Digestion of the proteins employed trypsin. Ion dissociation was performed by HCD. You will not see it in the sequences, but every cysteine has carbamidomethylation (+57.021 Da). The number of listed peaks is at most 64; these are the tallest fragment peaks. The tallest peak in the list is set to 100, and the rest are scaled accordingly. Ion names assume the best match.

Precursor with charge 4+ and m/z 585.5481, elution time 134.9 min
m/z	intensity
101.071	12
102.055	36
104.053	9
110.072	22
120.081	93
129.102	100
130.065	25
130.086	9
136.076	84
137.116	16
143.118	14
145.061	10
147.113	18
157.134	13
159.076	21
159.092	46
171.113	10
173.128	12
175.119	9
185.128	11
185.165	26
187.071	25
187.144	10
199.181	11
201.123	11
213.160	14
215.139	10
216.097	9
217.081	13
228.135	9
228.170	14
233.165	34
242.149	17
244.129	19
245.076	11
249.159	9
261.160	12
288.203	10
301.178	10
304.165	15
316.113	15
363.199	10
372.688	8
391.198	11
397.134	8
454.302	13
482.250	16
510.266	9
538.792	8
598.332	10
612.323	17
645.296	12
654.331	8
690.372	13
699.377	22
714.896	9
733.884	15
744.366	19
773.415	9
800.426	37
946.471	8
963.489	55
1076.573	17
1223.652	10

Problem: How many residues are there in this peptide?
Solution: Number of residues: 21.

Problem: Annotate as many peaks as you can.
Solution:
mz,ion
147.113,y1
598.332,y5
699.377,y6
800.426,y7
963.489,y8
482.250,y8 2+
1076.573,y9
538.792,y9 2+
1223.652,y10
612.323,y10 2+
690.372,y12 2+
733.884,y13 2+
228.170,b2
744.366,b7
372.688,b7 2+
129.102,y1-H2O
130.086,y1-NH3
946.471,y8-NH3
145.061,internal-SG
216.097,internal-SGA
217.081,internal-ES
233.165,internal-FI-CO
244.129,internal-SGV
245.076,internal-DE
261.160,internal-FI
304.165,internal-GVF
391.198,internal-SGVF
102.055,E immonium
110.072,H immonium
120.081,F immonium
136.076,Y immonium
159.092,W immonium

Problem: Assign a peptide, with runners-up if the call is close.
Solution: VKSGAWDESGVFIYTTSNHIK
Est. probability: 0.99